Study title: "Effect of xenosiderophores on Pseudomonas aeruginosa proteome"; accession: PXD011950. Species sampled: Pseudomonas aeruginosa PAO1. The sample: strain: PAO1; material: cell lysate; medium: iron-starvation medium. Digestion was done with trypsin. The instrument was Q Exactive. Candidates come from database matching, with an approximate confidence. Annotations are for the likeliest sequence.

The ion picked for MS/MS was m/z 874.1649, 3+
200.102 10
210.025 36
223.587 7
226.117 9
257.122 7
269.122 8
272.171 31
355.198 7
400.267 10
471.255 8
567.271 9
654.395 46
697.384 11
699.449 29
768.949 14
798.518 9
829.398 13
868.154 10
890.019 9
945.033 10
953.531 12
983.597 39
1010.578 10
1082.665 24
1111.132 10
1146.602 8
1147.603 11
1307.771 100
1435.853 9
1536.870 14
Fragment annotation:
y2: 272.171
y3: 400.267
y6: 699.449
y7: 798.518
y9: 983.597
y10: 1082.665
y12: 1307.771
y12^2: 654.395
y13: 1435.853
y14: 1536.870
y14^2: 768.949
y17^2: 953.531
y20^2: 1111.132
b2: 200.102
y17-17^2: 945.033
b3-18: 269.122
b7-18: 697.384
precursor-18^3: 868.154
int(QP): 226.117
int(QQ): 257.122
int(TLQQ): 471.255
Peptide call: QASLTTLQQITQPQVGQVSLVKPR 99%
Molecular formula: C114H198N34O36; Calculated mass: 2619.4708 Da; Mass error: +0.8 ppm; Backbone bonds with an ion: 12 of 23; Observed mass: 2619.473 Da